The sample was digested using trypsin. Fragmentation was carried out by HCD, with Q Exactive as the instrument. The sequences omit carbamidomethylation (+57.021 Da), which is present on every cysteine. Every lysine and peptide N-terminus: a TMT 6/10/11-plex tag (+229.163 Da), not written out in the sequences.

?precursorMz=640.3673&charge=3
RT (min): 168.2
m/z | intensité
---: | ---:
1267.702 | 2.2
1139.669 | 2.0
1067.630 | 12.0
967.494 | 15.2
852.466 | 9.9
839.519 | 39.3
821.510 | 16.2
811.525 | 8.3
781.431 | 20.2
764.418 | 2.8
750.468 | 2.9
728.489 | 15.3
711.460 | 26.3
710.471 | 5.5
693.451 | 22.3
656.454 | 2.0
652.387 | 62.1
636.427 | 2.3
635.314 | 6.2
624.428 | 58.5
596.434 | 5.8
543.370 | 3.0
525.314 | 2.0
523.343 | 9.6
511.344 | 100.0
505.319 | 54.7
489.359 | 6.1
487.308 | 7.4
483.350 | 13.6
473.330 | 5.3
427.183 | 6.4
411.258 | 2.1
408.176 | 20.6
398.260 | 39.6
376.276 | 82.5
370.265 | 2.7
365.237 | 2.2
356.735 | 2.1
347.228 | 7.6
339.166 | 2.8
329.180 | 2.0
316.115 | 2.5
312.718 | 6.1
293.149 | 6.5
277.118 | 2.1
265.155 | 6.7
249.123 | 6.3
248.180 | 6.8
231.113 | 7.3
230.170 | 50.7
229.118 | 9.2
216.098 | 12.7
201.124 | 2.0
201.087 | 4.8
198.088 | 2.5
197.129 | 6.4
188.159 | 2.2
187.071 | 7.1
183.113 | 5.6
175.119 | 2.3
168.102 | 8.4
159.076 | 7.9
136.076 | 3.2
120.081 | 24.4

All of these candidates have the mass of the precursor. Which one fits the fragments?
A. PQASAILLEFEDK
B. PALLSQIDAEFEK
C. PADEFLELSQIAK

(B)

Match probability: 99%
Assigned peaks: 120.081: immonium F, 159.076: internal DA-CO, 183.113: internal LS-H2O, 187.071: internal DA, 198.088: internal SQ-H2O, 201.087: internal AE, 201.124: internal LS, 216.098: internal SQ, 229.118: internal ID, 230.170: whole tag, 249.123: internal EF-CO, 277.118: internal EF, 316.115: internal DAE, 329.180: internal LSQ, 370.265: a2, 376.276: y1, 398.260: b2, 483.350: a3, 487.308: y2-H2O, 505.319: y2, 511.344: b3, 596.434: a4, 624.428: b4, 652.387: y3, 693.451: b5-H2O, 711.460: b5, 781.431: y4, 811.525: a6, 821.510: b6-H2O, 839.519: b6, 852.466: y5, 967.494: y6, 1067.630: b8, 1267.702: b10